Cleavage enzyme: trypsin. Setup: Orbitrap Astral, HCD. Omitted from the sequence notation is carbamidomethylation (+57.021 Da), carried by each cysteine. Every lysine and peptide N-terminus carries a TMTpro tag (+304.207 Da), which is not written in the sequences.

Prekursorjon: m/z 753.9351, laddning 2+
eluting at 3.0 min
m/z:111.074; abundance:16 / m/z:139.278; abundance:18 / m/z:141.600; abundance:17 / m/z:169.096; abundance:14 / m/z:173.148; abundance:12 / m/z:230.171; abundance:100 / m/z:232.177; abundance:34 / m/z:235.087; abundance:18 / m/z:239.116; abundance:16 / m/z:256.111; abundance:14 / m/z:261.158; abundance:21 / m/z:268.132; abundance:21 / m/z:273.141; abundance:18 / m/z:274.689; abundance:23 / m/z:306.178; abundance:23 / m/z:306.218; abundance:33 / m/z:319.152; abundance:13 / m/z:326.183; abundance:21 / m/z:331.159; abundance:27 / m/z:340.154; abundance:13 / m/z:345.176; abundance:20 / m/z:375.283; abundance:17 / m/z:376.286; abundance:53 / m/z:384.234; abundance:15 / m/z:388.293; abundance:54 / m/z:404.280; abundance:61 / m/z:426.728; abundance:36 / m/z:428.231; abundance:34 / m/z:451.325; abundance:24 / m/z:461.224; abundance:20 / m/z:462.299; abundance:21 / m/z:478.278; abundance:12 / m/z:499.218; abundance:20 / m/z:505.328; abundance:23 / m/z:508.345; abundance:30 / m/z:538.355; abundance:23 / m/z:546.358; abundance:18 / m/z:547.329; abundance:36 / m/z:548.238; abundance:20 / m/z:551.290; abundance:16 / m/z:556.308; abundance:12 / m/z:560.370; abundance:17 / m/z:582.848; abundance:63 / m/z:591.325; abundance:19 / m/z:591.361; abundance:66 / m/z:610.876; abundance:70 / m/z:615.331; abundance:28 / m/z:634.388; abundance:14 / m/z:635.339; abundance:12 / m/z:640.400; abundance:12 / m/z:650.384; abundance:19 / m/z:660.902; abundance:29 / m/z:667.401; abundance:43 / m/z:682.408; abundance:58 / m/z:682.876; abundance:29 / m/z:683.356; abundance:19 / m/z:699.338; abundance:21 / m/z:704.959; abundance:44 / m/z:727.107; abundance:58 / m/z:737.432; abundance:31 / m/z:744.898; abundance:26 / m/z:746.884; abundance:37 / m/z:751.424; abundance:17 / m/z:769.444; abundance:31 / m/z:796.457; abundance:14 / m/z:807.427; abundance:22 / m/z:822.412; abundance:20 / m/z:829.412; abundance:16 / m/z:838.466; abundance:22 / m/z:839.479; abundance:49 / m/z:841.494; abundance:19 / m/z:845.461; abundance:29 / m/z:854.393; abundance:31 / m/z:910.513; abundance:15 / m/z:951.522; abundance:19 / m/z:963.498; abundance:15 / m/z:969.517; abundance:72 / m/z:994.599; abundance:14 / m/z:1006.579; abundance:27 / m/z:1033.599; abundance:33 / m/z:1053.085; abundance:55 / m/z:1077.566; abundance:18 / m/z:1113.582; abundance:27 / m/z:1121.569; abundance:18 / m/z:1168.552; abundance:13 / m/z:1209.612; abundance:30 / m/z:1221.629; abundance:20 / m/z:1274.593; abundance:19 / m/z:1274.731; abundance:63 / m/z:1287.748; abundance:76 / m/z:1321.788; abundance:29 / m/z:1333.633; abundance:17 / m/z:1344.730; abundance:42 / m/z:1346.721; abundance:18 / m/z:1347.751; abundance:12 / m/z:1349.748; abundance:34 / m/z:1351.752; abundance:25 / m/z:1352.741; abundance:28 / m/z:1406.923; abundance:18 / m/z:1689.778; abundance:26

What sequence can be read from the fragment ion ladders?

Precursor record: m/z 753.9351 | charge 2+ | neutral mass 1505.856 Da.

y series read C-terminus first; origin at water plus a proton (19.018):
y1 451.325: +432.307 = K(+304.21)
y2 538.355: +87.030 = S
y3 667.401: +129.046 = E
y5 839.479: +172.078 = a gap (could be A + T, in either order)
The whole peptide (MH+) lies 667.38 above the last y ion, matching an unread stretch

b series | from N-terminus | start H+ (1.007):
b1 404.280: +403.273 = V with the terminal +304.21
b2 505.328: +101.048 = T
b4 769.444: +264.116 = a gap (could be T + Y, in either order)
b6 969.517: +200.073 = a gap (could be A + E, in either order)
Beyond the last b ion, up to the whole peptide (MH+, less water): 519.34 = a gap (could be K(+304.21) + S, in either order)

The complement of y 839.479 lies 163.06 from b 505.328: Y
The complement of y 839.479 lies 101.05 from b 769.444: T
The complement of y 667.401 lies 71.03 from b 769.444: A

matched_peptide = VTYTAESK; calculated_mass = 1505.859 Da.

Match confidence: 0.99
Peak annotations: 451.325 = y1; 538.355 = y2; 667.401 = y3; 839.479 = y5; 404.280 = b1; 505.328 = b2; 769.444 = b4; 969.517 = b6; 650.384 = b3-H2O; 751.424 = b4-H2O; 951.522 = b6-H2O; 376.286 = a1; 640.400 = a3